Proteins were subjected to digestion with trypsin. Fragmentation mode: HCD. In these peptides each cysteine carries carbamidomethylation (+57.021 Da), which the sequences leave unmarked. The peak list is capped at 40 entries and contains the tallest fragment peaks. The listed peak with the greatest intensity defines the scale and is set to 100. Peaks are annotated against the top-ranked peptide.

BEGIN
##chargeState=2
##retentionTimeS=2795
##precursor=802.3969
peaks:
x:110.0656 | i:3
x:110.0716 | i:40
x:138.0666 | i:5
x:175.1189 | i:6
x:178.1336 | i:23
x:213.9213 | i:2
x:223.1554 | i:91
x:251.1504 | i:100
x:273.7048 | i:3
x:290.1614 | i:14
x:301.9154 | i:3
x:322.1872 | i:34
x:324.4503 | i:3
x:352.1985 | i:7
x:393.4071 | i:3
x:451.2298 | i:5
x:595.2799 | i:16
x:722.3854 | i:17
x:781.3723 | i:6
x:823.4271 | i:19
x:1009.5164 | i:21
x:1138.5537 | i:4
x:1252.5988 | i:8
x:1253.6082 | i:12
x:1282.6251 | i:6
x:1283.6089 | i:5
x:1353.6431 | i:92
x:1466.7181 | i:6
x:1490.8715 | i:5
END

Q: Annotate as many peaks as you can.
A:
110.0716 imm. H
175.1189 y1
223.1554 a2
251.1504 b2
322.1872 y2
352.1985 b3
451.2298 y3
595.2799 b5
722.3854 y6
781.3723 b6
823.4271 y7
1009.5164 y8
1138.5537 y9
1252.5988 y10
1253.6082 y10 isotope
1353.6431 y11
1466.7181 y12

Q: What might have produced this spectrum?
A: HITNQ(deam)WTSALEFR (prob. 95%)

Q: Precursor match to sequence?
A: Theory gives m/z 802.3968; the error is then +0.1 ppm.

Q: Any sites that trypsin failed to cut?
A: Count: 0.

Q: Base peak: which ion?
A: The ion at m/z 251.1504 is b2, corresponding to the first 2 residues (HI), charge 1+.

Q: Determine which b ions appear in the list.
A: b2, b3, b5 and b6.